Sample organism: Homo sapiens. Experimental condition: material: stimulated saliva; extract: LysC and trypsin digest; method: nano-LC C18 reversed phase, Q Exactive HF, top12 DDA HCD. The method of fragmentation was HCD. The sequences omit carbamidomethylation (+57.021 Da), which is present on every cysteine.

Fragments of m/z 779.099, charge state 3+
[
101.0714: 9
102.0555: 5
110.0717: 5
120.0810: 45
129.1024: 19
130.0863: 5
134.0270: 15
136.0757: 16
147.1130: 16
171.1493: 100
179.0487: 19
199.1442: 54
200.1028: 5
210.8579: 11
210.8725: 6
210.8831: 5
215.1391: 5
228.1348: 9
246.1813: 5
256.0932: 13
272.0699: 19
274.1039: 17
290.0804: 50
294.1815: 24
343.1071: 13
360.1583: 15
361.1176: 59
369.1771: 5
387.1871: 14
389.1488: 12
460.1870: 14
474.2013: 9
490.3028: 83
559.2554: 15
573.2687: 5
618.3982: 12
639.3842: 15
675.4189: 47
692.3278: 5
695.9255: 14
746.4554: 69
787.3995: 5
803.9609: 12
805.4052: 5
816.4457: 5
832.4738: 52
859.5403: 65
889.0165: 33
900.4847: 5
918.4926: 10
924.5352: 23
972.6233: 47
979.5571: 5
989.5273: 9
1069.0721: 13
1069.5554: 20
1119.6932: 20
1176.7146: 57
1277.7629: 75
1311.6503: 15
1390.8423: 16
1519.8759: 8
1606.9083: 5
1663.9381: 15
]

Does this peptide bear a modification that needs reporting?
Yes, it bears deamidation on Q4.

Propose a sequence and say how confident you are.
VVCQ[Deamidated]ALGSEITGFLLAGKPVFK (prob. 0.99)

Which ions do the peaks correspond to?
a2 = 171.15 | y4 = 490.30 | y12 = 1277.76 | y7 = 746.46 | y8 = 859.54 | internal CQ[Deamidated]A = 361.12 | y11 = 1176.71 | b2 = 199.14 | y16++ = 832.47 | internal CQ[Deamidated] = 290.08 | y6 = 675.42 | y9 = 972.62 | immonium F = 120.08 | y17++ = 889.02 | y2 = 294.18 | y18++ = 924.54 | y10 = 1119.69 | y1-H2O = 129.10 | internal GSE = 274.10 | y13 = 1390.84 | y1 = 147.11 | y12++ = 639.38 | b5 = 559.26 | y16 = 1663.94 | internal LGSE = 387.19 | internal VCQ[Deamidated]A = 460.19 | y13++ = 695.93 | internal GSE-H2O = 256.09 | y20++ = 1069.07 | internal VCQ[Deamidated] = 389.15 | y15++ = 803.96 | y5 = 618.40 | internal CQ[Deamidated]AL = 474.20 | y14 = 1519.88 | immonium E = 102.06 | y1-NH3 = 130.09 | internal IT = 215.14 | y15 = 1606.91

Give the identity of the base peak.
It is a2 at m/z 171.1493: the first 2 residues (VV), charge 1+, minus CO.

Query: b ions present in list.
b2 and b5.

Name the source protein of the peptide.
Secretoglobin family 1D member 1 (SCGB1D1, O95968), residues 22 to 43.

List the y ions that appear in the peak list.
y1, y2, y4, y5, y6, y7, y8, y9, y10, y11, y12, y13, y14, y15, y16, y17, y18 and y20.